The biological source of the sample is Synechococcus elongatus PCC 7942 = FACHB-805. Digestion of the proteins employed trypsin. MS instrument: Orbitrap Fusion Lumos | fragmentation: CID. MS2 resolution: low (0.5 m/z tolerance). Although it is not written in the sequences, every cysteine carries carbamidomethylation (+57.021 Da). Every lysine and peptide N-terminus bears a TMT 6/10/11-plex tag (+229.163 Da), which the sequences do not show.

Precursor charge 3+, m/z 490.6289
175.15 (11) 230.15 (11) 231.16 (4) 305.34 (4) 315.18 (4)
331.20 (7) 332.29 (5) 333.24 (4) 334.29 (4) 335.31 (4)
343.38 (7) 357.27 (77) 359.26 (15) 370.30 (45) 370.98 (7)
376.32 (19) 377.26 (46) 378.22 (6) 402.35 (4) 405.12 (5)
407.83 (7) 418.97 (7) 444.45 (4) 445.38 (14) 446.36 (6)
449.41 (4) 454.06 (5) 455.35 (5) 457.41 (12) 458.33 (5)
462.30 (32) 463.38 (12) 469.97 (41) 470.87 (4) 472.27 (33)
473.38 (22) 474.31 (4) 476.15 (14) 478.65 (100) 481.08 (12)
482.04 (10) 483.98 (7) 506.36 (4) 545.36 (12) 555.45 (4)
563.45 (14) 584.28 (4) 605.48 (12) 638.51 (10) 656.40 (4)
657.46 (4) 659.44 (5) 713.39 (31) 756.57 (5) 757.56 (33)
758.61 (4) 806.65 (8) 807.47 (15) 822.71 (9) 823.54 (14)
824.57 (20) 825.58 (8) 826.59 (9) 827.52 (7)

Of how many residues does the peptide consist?
11 residues long.

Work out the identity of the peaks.
175.15	y1
545.36	y4
713.39	y6
357.27	y6++
407.83	y7++
343.38	b1
555.45	b3
656.40	b4
757.56	b5
638.51	b4-H2O
370.30	b5-H2O++
758.61	b5 iso1

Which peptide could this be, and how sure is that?
LVLTTPACPLR (0.95)

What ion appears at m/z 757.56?
m/z 757.56 is labelled b5, which refers to the first 5 residues (LVLTT), charge 1+.

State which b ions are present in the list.
b1, b3, b4 and b5.

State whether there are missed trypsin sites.
No missed sites.

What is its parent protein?
Iron-sulfur cluster carrier protein (Synpcc7942_1105, Q31P84), residues 44 to 54.